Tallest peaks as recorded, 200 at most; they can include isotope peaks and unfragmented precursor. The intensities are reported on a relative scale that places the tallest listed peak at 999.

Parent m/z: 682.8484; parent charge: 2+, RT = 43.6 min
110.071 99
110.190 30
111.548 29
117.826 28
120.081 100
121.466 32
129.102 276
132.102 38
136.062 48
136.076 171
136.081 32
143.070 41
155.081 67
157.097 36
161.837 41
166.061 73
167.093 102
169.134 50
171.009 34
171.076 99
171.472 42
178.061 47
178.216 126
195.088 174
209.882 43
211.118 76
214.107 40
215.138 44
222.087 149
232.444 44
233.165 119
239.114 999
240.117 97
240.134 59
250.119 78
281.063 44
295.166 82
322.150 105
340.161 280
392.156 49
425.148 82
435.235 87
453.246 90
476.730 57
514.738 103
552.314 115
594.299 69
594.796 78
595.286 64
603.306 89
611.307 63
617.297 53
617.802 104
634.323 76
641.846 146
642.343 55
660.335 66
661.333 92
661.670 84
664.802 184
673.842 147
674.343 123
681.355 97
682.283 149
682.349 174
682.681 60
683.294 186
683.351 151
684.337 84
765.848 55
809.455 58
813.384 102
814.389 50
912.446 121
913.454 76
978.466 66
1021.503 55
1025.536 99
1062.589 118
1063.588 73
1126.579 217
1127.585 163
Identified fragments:
110.07,imm(H)
132.10,y1+
136.08,imm(Y)
211.12,a2+
215.14,int TL
239.11,b2+
240.12,b2+ 13C
295.17,y2+
322.15,b3-H2O+
340.16,b3+
425.15,int M[+15.9949]NY
435.24,b4-H2O+
453.25,b4+
552.31,b5+
617.30,b10++
673.84,parent-H2O++
674.34,parent-H2O++ 13C
809.46,b7+
813.38,y6+
814.39,y6+ 13C
912.45,y7+
913.45,y7+ 13C
1025.54,y8+
1062.59,y9-CH4SO+
1063.59,y9-CH4SO+ 13C
1126.58,y9+
1127.59,y9+ 13C
Peptide call: THTLVEKM[+15.9949]NYI
Assignment confidence: firm
Modifications: oxidation on M8
Calculated monoisotopic mass: 1363.6806 Da
Precursor error: +1.2 ppm
Bonds covered: 7 of 10
Order not fixed by the main ion series: T1-H2, E6-K7, M8-N9

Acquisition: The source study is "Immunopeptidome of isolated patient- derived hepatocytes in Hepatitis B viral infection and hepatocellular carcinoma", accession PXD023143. Sample organism: Homo sapiens. Conditions of this sample: extract: HLA-I bound peptides (immunoprecipitation). The samples were not digested with a protease. Instrument: Orbitrap Fusion Lumos (fragmentation by HCD).